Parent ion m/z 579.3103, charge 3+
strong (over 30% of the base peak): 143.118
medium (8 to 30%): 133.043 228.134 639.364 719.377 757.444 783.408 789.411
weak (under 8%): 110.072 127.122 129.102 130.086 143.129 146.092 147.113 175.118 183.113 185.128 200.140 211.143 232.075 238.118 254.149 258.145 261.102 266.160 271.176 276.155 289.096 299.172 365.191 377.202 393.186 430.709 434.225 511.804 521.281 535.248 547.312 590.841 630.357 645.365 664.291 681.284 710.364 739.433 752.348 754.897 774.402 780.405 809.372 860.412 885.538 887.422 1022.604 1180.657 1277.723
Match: (+57.02)-IGAC(+57.02)PSAHKPLLGTEK (85%)
Calculated monoisotopic mass: 1734.9087 Da | Error: +0.2 ppm | Matched intensity: 84% | Bond coverage: 13 of 15 | Protein match: Prosaposin (PSAP, P07602) | Observed mass: 1734.909 Da | Order not fixed by the main ion series: S6-A7, P10-L11
Ion assignments: 147.113 = y1, 276.155 = y2, 377.202 = y3, 434.225 = y4, 547.312 = y5, 757.444 = y7, 885.538 = y8, 1022.604 = y9, 511.804 = y9(2+), 1180.657 = y11, 590.841 = y11(2+), 1277.723 = y12, 639.364 = y12(2+), 719.377 = y13(2+), 754.897 = y14(2+), 783.408 = y15(2+), 228.134 = b2, 299.172 = b3, 129.102 = y1-18, 130.086 = y1-17, 258.145 = y2-18, 739.433 = y7-18, 630.357 = y12-18(2+), 774.402 = y15-18(2+), 143.118 = a1, 200.140 = a2, 271.176 = a3, 211.143 = internal PL, 232.075 = internal AC(+57.02), 266.160 = internal HK, 289.096 = internal GAC(+57.02), 393.186 = internal PSAH, 521.281 = internal PSAHK, 110.072 = immonium H, 133.043 = immonium C(cam)

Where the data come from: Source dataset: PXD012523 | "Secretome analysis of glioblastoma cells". This sample is of Homo sapiens origin. Digestion protease: trypsin. Fragmentation: HCD; instrument: Q Exactive.